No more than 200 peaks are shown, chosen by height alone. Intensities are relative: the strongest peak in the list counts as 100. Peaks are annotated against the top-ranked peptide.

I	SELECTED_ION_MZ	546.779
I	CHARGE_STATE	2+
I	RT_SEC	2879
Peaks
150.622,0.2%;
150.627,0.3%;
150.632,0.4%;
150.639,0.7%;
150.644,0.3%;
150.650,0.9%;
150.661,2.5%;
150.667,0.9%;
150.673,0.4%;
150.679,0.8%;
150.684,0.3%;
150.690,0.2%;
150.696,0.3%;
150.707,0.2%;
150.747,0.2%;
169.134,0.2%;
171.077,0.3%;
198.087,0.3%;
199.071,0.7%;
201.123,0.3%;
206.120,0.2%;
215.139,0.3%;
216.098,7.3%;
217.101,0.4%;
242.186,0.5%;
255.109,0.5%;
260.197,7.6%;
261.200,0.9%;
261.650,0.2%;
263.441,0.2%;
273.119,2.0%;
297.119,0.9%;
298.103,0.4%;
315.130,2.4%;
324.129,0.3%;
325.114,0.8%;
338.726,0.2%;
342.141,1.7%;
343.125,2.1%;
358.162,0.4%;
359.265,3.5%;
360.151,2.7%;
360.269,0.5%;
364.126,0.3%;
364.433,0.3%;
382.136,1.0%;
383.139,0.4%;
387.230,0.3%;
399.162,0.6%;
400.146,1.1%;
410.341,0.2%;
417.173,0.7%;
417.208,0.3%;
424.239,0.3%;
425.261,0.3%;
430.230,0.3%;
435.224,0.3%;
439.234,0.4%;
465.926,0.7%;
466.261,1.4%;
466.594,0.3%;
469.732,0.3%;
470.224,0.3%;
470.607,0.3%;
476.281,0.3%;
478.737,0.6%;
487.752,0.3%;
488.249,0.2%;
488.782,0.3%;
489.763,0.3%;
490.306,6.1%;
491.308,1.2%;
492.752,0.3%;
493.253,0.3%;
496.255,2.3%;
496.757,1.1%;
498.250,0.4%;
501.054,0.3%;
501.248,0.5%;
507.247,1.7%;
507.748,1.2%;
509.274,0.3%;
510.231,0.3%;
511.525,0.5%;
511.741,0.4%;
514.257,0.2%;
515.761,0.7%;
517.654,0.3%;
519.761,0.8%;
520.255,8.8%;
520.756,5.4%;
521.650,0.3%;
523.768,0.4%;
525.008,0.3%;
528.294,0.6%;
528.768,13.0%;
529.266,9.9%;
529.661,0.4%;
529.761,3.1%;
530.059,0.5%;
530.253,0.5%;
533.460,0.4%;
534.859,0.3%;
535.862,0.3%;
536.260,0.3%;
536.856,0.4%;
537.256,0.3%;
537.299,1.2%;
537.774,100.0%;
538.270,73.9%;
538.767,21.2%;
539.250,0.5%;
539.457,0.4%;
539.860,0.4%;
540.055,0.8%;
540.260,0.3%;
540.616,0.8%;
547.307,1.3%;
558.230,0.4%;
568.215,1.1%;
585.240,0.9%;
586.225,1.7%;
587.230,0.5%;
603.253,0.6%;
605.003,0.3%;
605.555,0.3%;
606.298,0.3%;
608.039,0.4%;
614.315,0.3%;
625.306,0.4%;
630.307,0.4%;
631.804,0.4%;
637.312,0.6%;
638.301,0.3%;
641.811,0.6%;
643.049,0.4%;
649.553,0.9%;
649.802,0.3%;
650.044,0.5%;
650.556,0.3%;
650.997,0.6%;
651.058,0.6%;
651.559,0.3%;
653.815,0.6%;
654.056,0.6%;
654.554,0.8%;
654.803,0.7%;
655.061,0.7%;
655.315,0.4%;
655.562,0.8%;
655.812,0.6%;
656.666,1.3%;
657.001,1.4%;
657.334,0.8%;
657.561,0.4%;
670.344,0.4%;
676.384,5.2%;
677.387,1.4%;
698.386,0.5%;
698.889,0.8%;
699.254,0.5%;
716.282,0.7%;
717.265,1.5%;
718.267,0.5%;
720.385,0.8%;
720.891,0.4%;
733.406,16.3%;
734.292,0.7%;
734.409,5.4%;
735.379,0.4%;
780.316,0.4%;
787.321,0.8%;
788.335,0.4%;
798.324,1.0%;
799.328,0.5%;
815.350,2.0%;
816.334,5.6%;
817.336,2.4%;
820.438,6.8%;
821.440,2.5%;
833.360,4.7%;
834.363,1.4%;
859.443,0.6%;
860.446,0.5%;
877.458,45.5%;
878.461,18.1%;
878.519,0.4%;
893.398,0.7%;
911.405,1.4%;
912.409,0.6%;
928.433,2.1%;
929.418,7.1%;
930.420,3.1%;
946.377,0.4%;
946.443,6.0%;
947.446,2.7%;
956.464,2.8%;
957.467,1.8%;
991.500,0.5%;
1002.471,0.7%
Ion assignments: 537.774 [precursor-H2O++] | 877.458 [y8] | 878.461 [y8 iso1] | 733.406 [y6] | 260.197 [y2] | 216.098 [b2] | 929.418 [b9-NH3] | 820.438 [y7] | 490.306 [y4] | 946.443 [b9] | 816.334 [b8-NH3] | 734.409 [y6 iso1] | 676.384 [y5] | 833.360 [b8] | 359.265 [y3] | 930.420 [b9-NH3 iso1] | 947.446 [b9 iso1] | 360.151 [b4] | 821.440 [y7 iso1] | 817.336 [b8-NH3 iso1] | 496.255 [y9++] | 928.433 [b9-H2O] | 343.125 [b4-NH3] | 273.119 [b3] | 815.350 [b8-H2O] | 342.141 [b4-H2O] | 586.225 [b6-NH3] | 717.265 [b7-NH3] | 834.363 [b8 iso1] | 677.387 [y5 iso1] | 491.308 [y4 iso1] | 496.757 [y9++ iso1] | 400.146 [b5-NH3] | 585.240 [b6-H2O] | 261.200 [y2 iso1] | 716.282 [b7-H2O] | 199.071 [b2-NH3] | 734.292 [b7] | 417.173 [b5] | 399.162 [b5-H2O] | 603.253 [b6] | 859.443 [y8-H2O] | 242.186 [y2-H2O] | 860.446 [y8-H2O iso1] | 991.500 [y9] | 360.269 [y3 iso1] | 255.109 [b3-H2O] | 718.267 [b7-NH3 iso1] | 587.230 [b6-NH3 iso1] | 217.101 [b2 iso1] | 439.234 [y8++] | 198.087 [b2-H2O] | 430.230 [y8-H2O++]
Proposed sequence: TNGSGWMVIK
P(correct): 99%
Mods: none
Theoretical neutral mass: 1091.5434 Da
Matched intensity: 58%
Backbone bonds with an ion: 9 of 9
Precursor neutral mass: 1091.543 Da

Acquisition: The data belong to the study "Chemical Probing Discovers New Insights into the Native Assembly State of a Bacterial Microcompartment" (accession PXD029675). Sample origin: Salmonella enterica subsp. enterica serovar Typhimurium str. LT2. Sample details: strain: LT2; treatment: DSSO cross-linker. Digestion enzyme: trypsin. Spectra were acquired by CID fragmentation; the instrument was Orbitrap Fusion Lumos.